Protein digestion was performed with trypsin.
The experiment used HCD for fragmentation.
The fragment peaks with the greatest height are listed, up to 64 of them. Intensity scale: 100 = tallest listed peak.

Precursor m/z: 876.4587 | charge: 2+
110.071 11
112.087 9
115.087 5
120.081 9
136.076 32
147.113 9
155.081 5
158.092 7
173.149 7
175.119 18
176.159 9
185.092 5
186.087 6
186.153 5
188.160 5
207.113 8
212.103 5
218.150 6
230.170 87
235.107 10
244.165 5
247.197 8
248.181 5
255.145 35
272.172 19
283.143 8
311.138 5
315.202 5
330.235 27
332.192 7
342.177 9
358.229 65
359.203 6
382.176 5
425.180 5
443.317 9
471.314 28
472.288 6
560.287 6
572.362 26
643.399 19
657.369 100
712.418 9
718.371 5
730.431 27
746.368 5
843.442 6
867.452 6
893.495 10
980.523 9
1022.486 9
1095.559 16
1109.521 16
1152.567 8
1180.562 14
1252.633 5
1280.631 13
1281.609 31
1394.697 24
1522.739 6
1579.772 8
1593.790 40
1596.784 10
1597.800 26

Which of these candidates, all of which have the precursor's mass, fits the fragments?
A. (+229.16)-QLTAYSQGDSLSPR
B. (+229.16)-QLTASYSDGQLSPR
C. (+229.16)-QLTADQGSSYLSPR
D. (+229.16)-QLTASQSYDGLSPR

B, peptide (+229.16)-QLTASYSDGQLSPR.

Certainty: 99%
Fragment matches: y1 at 175.12 | y2 at 272.17 | y3 at 359.20 | y4 at 472.29 | y6 at 657.37 | y9 at 1022.49 | y10 at 1109.52 | y11 at 1180.56 | y12 at 1281.61 | y13 at 1394.70 | b1 at 358.23 | b2 at 471.31 | b3 at 572.36 | b4 at 643.40 | b5 at 730.43 | b6 at 893.50 | b7 at 980.52 | b8 at 1095.56 | b9 at 1152.57 | b10 at 1280.63 | y1-NH3 at 158.09 | y2-NH3 at 255.15 | y3-NH3 at 342.18 | b5-H2O at 712.42 | a1 at 330.24 | a2 at 443.32 | a10 at 1252.63 | p-H2O^2+ at 867.45 | int(SP) at 185.09 | int(GQ) at 186.09 | imm R-NH3 at 112.09 | imm Y at 136.08 | whole tag at 230.17